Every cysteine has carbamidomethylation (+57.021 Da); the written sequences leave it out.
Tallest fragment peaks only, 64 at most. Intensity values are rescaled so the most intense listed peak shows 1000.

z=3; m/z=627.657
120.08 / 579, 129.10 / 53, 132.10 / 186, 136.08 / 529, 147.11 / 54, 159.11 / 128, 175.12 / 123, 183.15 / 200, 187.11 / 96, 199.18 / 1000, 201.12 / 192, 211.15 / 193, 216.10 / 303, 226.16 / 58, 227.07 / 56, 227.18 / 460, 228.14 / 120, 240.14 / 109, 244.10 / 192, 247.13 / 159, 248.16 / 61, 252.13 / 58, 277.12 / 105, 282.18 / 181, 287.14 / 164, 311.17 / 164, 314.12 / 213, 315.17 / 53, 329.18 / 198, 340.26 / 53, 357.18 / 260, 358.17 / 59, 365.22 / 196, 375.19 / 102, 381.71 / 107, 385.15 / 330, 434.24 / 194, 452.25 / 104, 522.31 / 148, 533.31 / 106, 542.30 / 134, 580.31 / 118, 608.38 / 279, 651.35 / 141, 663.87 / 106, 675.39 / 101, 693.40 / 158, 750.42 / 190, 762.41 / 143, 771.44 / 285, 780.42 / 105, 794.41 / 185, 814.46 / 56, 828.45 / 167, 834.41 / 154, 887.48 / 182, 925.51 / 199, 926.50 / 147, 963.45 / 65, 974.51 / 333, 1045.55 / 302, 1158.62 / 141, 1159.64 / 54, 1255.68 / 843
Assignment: TPKPIAYFEYEFFTK (99%)
Mods: none | Bonds covered: 7 of 14 | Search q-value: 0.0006 | Source protein: EP1-like glycoprotein 3 (At1g78850, Q9ZVA4) | Order not shown by the fragments: T1-A6, Y10-E11
What each peak is: y1 147.11 | y2 248.16 | y4 542.30 | y6 834.41 | y7 963.45 | b6 608.38 | b7 771.44 | y1-H2O 129.10 | Imm-F 120.08 | Imm-Y 136.08

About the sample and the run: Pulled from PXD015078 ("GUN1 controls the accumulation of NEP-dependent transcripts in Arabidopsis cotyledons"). organism=Arabidopsis thaliana. The sample: strain: Col-0; genotype: wild type; material: seedlings (cotyledons); treatment: lincomycin; time: 6 days after sowing; extract: soluble protein fraction. Digested with trypsin. MS used: Q Exactive.